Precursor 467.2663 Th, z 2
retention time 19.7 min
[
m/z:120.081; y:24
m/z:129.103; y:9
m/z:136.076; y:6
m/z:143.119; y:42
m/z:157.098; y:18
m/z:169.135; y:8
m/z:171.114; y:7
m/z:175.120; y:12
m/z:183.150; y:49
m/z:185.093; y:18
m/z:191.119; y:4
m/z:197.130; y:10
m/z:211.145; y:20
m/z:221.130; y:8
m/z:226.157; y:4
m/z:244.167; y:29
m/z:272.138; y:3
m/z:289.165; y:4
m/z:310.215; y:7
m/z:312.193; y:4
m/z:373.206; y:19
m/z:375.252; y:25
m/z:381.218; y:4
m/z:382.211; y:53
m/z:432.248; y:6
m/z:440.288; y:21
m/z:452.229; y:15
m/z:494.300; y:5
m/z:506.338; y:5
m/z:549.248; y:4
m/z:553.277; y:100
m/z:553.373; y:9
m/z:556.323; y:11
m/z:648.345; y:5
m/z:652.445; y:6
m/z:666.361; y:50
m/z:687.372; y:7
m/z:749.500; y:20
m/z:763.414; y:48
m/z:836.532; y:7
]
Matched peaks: 136.076 = imm Y, 143.119 = a_2, 171.114 = b_2, 175.120 = y_1, 183.150 = internal LP-CO, 211.145 = internal LP, 272.138 = y_2-NH3, 289.165 = y_2, 312.193 = internal PLT, 373.206 = y_6-H2O++, 382.211 = y_6++, 452.229 = y_3, 553.277 = y_4, 648.345 = y_5-H2O, 666.361 = y_5, 763.414 = y_6
Putative IDs:
1. GLPLTYNR | secure, 99%
Modified residues: none
Elemental formula: C42H68N12O12
Monoisotopic mass: 932.5080 Da
Mass error: +10.8 ppm
Matched intensity: 62%
Backbone bonds with an ion: 6 of 7
Observed mass: 932.518 Da
Order not shown by the fragments: G1-L2
Probably co-isolated: PSPVIPVPK/2 at m/z 467.29, with 185.093 = b_2, 244.167 = y_2, 381.218 = b_4, 440.288 = y_4, 494.300 = b_5, 553.373 = y_5, 652.445 = y_6, 749.500 = y_7, 836.532 = y_8

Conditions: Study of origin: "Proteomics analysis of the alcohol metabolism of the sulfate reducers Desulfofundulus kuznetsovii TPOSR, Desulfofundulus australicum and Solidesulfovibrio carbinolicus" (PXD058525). Sample conditions: material: cells; genotype: wild type; treatment: electron donor: ethanol; dose: 20 mM; medium: sulfate basal medium with cobalt and vitamin B12; time: mid-exponential phase. enzyme=trypsin. Mass spectrometer Orbitrap Exploris 480, fragmentation HCD.